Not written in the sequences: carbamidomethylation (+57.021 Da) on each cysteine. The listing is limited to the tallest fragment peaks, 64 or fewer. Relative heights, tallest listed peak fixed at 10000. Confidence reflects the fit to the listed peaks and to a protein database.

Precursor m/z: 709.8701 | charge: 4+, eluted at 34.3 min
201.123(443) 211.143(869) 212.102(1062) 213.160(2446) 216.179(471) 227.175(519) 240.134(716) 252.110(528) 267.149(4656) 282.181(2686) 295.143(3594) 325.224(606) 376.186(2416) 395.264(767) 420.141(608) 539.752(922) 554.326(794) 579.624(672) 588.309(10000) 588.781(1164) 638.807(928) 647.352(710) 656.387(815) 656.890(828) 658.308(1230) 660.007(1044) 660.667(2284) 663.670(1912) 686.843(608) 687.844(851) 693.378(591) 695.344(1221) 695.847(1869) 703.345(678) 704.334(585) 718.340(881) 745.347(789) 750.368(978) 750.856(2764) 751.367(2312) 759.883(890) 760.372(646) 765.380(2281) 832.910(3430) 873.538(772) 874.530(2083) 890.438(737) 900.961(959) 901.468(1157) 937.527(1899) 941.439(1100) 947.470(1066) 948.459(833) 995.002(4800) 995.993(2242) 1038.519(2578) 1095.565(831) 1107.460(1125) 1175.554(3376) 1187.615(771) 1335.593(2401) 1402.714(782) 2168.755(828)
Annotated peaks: 588.309: y5 | 703.345: y6 | 941.439: y8 | 539.752: y9++ | 1175.554: y10 | 638.807: y11++ | 695.344: y12++ | 832.910: y14++ | 995.002: y17++ | 663.670: y17+++ | 1038.519: y18++ | 295.143: b2 | 647.352: b6 | 686.843: y12-NH3++ | 750.368: y13-H2O++ | 750.856: y13-NH3++ | 267.149: a2 | 201.123: int LS | 212.102: int PN | 227.175: int IL | 240.134: int APA | 282.181: int PAI | 395.264: int PAIL | 695.847: y12++ 13C
Candidates:
1) FFAPAILSPNLFQLTPHHTDPQTSR via the M+1 peak	0.90
Modified residues: none
Chemical formula: C131H195N35O36
Calculated mass: 2834.4504 Da
Matched intensity: 54%
Bond coverage: 12 of 24
Observed mass: 2835.451 Da (M+1 peak)

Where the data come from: Biological source: Homo sapiens. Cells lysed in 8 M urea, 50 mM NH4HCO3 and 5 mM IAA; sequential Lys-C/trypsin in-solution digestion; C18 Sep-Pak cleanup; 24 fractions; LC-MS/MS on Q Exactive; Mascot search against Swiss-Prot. Sample details: run type: fraction series; strain: MHCC97H; material: cells; health: hepatocellular carcinoma; method: Q Exactive, data-dependent LC-MS/MS; fraction: fraction 23. These are HCD spectra.